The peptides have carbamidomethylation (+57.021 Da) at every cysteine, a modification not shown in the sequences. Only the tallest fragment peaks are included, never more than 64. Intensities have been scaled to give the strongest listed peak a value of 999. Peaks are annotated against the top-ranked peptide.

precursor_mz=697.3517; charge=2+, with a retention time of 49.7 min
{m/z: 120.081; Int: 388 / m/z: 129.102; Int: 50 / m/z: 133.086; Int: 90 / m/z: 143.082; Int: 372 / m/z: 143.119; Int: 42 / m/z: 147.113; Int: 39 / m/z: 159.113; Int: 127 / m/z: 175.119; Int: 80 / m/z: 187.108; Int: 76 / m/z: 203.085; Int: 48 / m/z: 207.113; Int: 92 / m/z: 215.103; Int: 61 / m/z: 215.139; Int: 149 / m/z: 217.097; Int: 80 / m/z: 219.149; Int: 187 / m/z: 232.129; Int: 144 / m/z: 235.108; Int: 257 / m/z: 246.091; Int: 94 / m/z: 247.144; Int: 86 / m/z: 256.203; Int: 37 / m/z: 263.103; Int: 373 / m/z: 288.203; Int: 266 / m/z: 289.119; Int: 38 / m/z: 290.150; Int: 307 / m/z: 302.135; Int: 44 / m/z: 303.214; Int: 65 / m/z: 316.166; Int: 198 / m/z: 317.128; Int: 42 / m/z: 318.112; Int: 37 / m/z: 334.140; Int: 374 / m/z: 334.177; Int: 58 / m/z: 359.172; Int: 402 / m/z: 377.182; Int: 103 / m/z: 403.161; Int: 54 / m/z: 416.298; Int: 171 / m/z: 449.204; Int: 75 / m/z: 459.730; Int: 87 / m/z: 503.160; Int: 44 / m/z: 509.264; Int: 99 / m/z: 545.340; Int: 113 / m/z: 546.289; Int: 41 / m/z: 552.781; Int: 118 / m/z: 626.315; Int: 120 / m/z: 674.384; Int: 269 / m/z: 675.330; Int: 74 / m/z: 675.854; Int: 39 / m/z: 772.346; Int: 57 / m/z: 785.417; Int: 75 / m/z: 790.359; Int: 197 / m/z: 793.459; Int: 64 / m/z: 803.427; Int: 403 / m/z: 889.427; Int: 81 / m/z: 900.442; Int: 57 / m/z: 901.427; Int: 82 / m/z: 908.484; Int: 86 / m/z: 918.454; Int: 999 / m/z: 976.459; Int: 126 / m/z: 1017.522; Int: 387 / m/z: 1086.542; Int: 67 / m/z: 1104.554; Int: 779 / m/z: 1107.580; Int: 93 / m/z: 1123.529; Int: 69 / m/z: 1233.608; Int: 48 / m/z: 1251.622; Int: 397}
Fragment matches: 147.113 [y1] | 303.214 [y2] | 416.298 [y3] | 545.340 [y4] | 674.384 [y5] | 803.427 [y6] | 918.454 [y7] | 459.730 [y7(2+)] | 1017.522 [y8] | 509.264 [y8(2+)] | 1104.554 [y9] | 552.781 [y9(2+)] | 1251.622 [y10] | 626.315 [y10(2+)] | 143.082 [b1] | 290.150 [b2] | 377.182 [b3] | 129.102 [y1-18] | 785.417 [y6-18] | 900.442 [y7-18] | 901.427 [y7-17] | 1086.542 [y9-18] | 1233.608 [y10-18] | 359.172 [b3-18] | 159.113 [internal-SV-28] | 187.108 [internal-SV] | 207.113 [internal-FS-28] | 215.103 [internal-VD] | 217.097 [internal-FS-18] | 235.108 [internal-FS] | 302.135 [internal-SVD] | 316.166 [internal-FSV-18] | 334.177 [internal-FSV] | 449.204 [internal-FSVD] | 503.160 [internal-DEEE] | 120.081 [imm F]
Candidate: (+43.01)-VFSVDEEELRK
Probability: 99%
Other candidates: none found
PTMs: carbamylation on the N-terminus | Elemental formula: C60H96N16O22 | Mass error: +0.2 ppm | Explained intensity: 70% | Cleavages seen: 10 of 10 | Species: Homo sapiens | Order not shown by the fragments: none

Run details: The sample under study is from Homo sapiens. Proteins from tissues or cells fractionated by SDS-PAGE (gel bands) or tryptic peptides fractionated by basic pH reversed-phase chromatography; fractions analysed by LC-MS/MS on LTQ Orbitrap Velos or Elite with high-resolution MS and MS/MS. Conditions of this sample: clinical group: histologically normal; time: adult; material: monocytes; extract: basic reversed-phase peptide fractionation; method: basic reversed-phase fractionation, LTQ Orbitrap Elite; fraction: 21. How were the ions fragmented? By HCD.